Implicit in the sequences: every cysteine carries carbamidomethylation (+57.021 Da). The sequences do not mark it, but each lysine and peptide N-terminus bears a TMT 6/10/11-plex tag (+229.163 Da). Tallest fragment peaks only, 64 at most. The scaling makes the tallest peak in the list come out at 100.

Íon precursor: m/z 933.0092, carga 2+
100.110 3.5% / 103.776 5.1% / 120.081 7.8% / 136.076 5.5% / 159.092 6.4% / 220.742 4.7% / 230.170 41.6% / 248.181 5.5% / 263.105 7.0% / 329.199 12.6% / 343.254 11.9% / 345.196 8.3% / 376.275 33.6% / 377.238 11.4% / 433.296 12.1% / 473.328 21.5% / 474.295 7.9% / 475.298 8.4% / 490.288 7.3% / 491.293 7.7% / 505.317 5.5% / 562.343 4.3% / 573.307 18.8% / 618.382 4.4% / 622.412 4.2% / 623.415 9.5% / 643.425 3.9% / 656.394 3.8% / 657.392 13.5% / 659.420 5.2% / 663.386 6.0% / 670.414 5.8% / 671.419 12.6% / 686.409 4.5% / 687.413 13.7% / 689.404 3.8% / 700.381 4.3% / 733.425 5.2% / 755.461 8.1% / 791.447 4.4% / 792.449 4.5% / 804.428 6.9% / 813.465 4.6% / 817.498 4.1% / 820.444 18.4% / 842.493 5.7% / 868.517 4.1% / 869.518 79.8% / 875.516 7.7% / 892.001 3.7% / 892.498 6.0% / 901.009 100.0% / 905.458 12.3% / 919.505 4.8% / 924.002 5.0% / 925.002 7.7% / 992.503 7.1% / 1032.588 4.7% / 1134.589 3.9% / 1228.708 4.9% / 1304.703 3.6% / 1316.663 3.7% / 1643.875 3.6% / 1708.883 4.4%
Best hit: DLDM(ox)LLQQTEGK
Match probability: 0.90
Could also be: none
Modified residues: oxidation on M4; Elemental formula: C74[13C]8H139N17[15N]2O27S; Precursor error: +1.1 ppm; Intensity explained: 37%; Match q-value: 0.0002; Observed mass: 1864.004 Da; Order not fixed by the main ion series: L2-D3, M4-L5
Identified fragments: y1 at 376.275; y2 at 433.296; y3 at 562.343; y4 at 663.386; y5 at 791.447; y6 at 919.505; y7 at 1032.588; b1 at 345.196; b3 at 573.307; y9-CH4SO at 1228.708; precursor-CH4SO(2+) at 901.009; precursor-H2O(2+) at 924.002; tag ion at 230.170; y5+i at 792.449

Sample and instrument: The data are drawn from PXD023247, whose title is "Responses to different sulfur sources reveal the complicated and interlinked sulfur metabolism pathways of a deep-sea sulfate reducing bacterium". Origin (species): Oceanidesulfovibrio marinus. Recorded for this sample: run type: fraction series; strain: CS1; material: cells. The digesting enzyme was trypsin. The peptide ions were fragmented by HCD; the mass spectrometer was Q Exactive Plus.